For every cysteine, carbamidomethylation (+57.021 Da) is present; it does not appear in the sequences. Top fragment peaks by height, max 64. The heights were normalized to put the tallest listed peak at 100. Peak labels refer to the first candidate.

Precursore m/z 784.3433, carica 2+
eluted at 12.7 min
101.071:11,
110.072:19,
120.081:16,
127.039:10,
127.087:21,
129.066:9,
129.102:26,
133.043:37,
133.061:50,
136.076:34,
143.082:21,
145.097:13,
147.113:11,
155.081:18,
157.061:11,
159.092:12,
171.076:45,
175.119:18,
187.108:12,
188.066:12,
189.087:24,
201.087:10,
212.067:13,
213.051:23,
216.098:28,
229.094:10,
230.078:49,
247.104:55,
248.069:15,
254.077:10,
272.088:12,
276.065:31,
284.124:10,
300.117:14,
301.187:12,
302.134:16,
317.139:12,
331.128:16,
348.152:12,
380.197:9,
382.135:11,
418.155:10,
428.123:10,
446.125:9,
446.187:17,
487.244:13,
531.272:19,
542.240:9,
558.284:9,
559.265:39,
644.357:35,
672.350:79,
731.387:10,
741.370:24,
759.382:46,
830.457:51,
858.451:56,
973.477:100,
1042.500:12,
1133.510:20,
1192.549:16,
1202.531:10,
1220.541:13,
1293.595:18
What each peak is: 133.061 y1 | 247.104 y2 | 348.152 y3 | 317.139 b2 | 446.187 b3 | 559.265 b4 | 672.350 b5 | 759.382 b6 | 380.197 b6++ | 858.451 b7 | 973.477 b8 | 487.244 b8++ | 1133.510 b9 | 1220.541 b10 | 229.094 y2-H2O | 230.078 y2-NH3 | 331.128 y3-NH3 | 418.155 y4-NH3 | 542.240 b4-NH3 | 741.370 b6-H2O | 1202.531 b10-H2O | 133.043 a1 | 531.272 a4 | 644.357 a5 | 731.387 a6 | 830.457 a7 | 1192.549 a10 | 171.076 int. ST-H2O | 187.108 int. SV | 189.087 int. ST | 216.098 int. TN | 248.069 int. CS | 276.065 int. DC | 284.124 int. SVD-H2O | 302.134 int. SVD
Top hit: CREILSVDCSTNN
Probability: 99%
Calculated mass: 1566.6766 Da
Mass error: -2.9 ppm
Bonds covered: 11 of 12
Protein: Clusterin (CLU, P10909)
Residues: 305-317
Taxon: Homo sapiens
Termini: one end was not made by the enzyme

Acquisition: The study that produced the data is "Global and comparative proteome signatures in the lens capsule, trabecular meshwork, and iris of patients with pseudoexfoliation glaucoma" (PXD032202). The sample comes from Homo sapiens. Conditions of this sample: clinical group: pseudoexfoliation glaucoma. Digestion of the proteins employed trypsin. Measured on Q Exactive (HCD).